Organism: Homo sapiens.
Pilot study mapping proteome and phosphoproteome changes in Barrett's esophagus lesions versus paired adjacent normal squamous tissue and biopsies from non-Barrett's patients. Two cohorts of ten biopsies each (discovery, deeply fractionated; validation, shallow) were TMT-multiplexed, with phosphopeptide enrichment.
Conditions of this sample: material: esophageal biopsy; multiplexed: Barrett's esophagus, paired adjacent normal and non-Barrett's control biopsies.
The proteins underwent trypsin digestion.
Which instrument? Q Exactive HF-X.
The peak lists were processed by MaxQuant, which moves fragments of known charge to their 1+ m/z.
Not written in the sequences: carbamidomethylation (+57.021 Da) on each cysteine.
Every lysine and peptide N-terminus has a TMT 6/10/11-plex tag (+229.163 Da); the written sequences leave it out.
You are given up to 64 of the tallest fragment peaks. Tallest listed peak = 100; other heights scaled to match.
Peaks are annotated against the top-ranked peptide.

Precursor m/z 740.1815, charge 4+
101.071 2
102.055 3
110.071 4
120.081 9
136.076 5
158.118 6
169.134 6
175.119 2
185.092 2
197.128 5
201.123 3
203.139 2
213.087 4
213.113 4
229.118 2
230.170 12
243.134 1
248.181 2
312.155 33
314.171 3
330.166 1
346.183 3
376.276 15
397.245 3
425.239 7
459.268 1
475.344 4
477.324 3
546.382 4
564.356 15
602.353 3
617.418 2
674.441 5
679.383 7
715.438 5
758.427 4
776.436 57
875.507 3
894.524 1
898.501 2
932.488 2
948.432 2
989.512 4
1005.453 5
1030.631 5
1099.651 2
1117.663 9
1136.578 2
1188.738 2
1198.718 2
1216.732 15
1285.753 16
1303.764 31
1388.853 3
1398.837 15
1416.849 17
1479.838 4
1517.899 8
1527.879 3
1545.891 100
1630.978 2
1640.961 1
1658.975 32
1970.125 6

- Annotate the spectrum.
  imm. E 102.06
int. PV-CO 169.13
int. PD-CO 185.09
int. PV 197.13
int. SL 201.12
int. PD 213.09
int. DI 229.12
tag ion 230.17
int. LE 243.13
int. PVD 312.16
int. SLE 330.17
y1 376.28
int. LPVD 425.24
y2 477.32
y3 564.36
y4 679.38
y5-H2O 758.43
y5 776.44
y6 875.51
b6 1030.63
b7-H2O 1099.65
b7 1117.66
a8 1188.74
b8-H2O 1198.72
b8 1216.73
b9-H2O 1285.75
b9 1303.76
a10 1388.85
b10-H2O 1398.84
b10 1416.85
a11 1517.90
b11-H2O 1527.88
b11 1545.89
a12 1630.98
b12-H2O 1640.96
b12 1658.98
b15 1970.13

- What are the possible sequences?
  GKVASESVSLELPVDIVPDSTK (99%)

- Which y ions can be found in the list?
  y1, y2, y3, y4, y5 and y6.